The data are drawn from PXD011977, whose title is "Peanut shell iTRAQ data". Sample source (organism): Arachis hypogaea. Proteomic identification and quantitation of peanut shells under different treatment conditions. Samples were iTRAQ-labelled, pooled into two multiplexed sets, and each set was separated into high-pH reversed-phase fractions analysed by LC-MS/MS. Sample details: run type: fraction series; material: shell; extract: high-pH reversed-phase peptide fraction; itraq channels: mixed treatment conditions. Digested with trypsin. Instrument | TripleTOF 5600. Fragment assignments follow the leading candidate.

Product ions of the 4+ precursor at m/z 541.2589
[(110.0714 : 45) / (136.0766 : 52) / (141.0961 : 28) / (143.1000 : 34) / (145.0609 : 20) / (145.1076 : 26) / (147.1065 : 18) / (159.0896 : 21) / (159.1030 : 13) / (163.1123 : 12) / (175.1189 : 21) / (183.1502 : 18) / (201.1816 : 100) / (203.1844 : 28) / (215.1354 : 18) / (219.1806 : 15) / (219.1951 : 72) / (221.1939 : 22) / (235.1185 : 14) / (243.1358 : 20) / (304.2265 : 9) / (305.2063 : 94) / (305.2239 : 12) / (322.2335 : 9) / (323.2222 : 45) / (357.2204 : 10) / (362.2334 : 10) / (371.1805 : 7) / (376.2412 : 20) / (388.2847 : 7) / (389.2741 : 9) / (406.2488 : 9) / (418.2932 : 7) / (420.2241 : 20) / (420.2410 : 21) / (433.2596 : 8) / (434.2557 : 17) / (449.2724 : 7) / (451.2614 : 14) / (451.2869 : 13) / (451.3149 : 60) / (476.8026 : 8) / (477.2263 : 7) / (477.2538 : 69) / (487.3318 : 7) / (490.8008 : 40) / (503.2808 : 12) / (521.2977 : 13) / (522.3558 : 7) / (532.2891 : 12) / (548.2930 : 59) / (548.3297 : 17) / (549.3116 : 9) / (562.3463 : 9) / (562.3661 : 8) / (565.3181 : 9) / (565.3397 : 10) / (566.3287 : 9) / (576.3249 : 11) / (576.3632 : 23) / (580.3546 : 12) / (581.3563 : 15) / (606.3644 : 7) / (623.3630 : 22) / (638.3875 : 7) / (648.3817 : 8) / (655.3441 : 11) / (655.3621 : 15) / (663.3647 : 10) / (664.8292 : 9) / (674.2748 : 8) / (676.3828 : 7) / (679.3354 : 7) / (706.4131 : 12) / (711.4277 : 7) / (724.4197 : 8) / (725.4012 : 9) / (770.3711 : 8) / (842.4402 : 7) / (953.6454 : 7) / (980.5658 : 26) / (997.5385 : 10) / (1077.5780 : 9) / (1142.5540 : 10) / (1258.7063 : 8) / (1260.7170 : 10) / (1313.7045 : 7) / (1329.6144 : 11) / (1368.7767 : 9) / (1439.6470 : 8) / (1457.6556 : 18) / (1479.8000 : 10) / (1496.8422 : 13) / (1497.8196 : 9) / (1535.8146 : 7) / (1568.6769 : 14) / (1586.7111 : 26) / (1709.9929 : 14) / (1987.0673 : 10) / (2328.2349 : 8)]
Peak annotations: 477.25 -> b2, 136.08 -> imm Y, 1586.71 -> y13, 420.24 -> b1, 175.12 -> y1, 1457.66 -> y12, 548.33 -> a3, 655.36 -> y5, 1568.68 -> y13-H2O, 451.26 -> y3, 576.32 -> b3, 1142.55 -> y9, 1439.65 -> y12-H2O, 770.37 -> y6, 449.27 -> a2
Candidates:
1) (itraq8)-DGVEEADRSEDGFYIR, 99%
Modifications: an iTRAQ 8-plex tag on the N-terminus
Chemical formula: C85[13C]7H140N25[15N]O34
Calculated monoisotopic mass: 2161.0230 Da
Precursor mass error: -7.6 ppm
Share of listed intensity explained: 17%
Cleavages seen: 9 of 15
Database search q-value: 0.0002
Order not fixed by the main ion series: E5-D7, R8-E10, G12-F13, Y14-I15